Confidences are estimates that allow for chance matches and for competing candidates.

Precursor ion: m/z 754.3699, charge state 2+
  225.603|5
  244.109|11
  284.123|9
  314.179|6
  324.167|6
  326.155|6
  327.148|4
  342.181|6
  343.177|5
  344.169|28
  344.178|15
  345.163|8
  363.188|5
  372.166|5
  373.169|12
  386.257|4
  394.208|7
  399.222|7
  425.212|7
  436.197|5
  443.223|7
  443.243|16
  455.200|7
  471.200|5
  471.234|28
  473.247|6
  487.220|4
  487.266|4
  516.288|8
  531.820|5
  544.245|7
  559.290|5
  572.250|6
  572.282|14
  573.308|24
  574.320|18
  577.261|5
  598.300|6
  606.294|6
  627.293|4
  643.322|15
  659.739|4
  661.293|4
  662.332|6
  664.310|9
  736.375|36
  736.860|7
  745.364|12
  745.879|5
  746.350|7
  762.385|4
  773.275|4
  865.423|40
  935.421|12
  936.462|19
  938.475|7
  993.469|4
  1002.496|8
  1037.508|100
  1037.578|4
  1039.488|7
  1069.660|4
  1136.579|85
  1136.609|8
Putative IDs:
1. GAGWVTAEYGMLPR (confidence 99%)
PTMs: none
Formula: C68H102N18O19S
Monoisotopic mass: 1506.7289 Da
Error: -2.4 ppm
Explained intensity: 60%
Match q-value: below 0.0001
Measured neutral mass: 1506.725 Da
Order not shown by the fragments: G1-W4, M11-R14
Interpreted peaks:
244.109 internal GW
343.177 internal GWV
344.169 a4
372.166 b4
443.243 a5
471.234 b5
516.288 y4
572.282 b6
573.308 y5
643.322 b7
736.375 y6
745.364 precursor-H2O++
865.423 y7
935.421 b9
936.462 y8
1037.508 y9
1136.579 y10

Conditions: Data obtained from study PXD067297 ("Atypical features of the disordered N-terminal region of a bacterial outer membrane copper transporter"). Sampled organism(s): Caulobacter vibrioides NA1000. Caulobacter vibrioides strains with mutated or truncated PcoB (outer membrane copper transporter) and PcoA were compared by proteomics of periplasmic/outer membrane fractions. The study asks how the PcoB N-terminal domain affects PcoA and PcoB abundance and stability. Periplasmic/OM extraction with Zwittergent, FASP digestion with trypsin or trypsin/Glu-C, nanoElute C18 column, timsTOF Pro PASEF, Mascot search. Sample conditions: strain: NA1000; medium: PYE. Proteins were subjected to digestion with trypsin. Acquired on timsTOF Pro.